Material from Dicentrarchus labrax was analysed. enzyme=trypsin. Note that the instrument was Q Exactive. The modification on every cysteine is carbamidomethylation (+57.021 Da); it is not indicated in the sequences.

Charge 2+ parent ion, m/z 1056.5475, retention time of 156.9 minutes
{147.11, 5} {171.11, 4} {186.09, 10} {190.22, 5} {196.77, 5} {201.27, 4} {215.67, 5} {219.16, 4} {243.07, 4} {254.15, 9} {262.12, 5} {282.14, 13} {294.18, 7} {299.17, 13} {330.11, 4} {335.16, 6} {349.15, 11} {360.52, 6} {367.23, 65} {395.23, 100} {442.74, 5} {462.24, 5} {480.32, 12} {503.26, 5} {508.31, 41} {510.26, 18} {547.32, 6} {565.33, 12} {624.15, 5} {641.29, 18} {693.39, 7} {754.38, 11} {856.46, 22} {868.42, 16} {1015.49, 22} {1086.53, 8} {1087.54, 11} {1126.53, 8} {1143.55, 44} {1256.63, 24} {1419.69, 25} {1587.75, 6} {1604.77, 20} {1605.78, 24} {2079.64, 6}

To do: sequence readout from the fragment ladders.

For the precursor at m/z 1056.5475 in charge state 2+, the neutral mass is 2111.080 Da.

The y ladder begins at 19.018 (water plus a proton) and is read from the C-terminus:
y1 147.11: +128.09 = K
y2 294.18: +147.07 = F
y4 510.26: +216.08 = a gap that fits D + T, or E + S (order open)
y5 641.29: +131.03 = M
y6 754.38: +113.09 = L/I
y7 868.42: +114.04 = N
y8 1015.49: +147.07 = F
y9 1086.53: +71.04 = A
y10 1143.55: +57.02 = G
y11 1256.63: +113.08 = L/I
y12 1419.69: +163.06 = Y
y14 1604.77: +185.08 = a gap that fits A + N, or G + Q (order open)
Taking the last y ion from MH+ leaves 507.32 = an unresolved gap

b series from the N-terminal end, starting value H+ (1.007):
b(n) 282.14: +281.13 = an unresolved gap
b(n) 395.23: +113.09 = L/I
b(n) 508.31: +113.08 = L/I
b(n) 565.33: +57.02 = G
b(n) 693.39: +128.06 = Q
b(n) 856.46: +163.07 = Y

Sequence with mass gaps: [281.13]LLGQYLGAFNLM[216.08]FK. L = Leu or Ile.

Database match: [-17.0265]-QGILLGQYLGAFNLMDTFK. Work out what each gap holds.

[-17.0265]-QGI weighs 281.138, for the gap of 281.13.
DT weighs 216.075, for the gap of 216.08.
Calculated mass 2111.076 Da; observed 2111.080 Da.

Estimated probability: 0.99
Fragment assignments: [(147.11, "y1"), (171.11, "int(GI)"), (186.09, "int(GQ)"), (254.15, "a3"), (262.12, "int(FN)"), (282.14, "b3"), (294.18, "y2"), (299.17, "int(LGQ)"), (349.15, "int(GQY)"), (367.23, "a4"), (395.23, "b4"), (462.24, "int(LGQY)"), (480.32, "a5"), (508.31, "b5"), (510.26, "y4"), (547.32, "b6-H2O"), (565.33, "b6"), (641.29, "y5"), (693.39, "b7"), (754.38, "y6"), (856.46, "b8"), (868.42, "y7"), (1015.49, "y8"), (1086.53, "y9"), (1087.54, "y9 isotope"), (1143.55, "y10"), (1256.63, "y11"), (1419.69, "y12"), (1587.75, "y14-NH3"), (1604.77, "y14"), (1605.78, "y14 isotope")]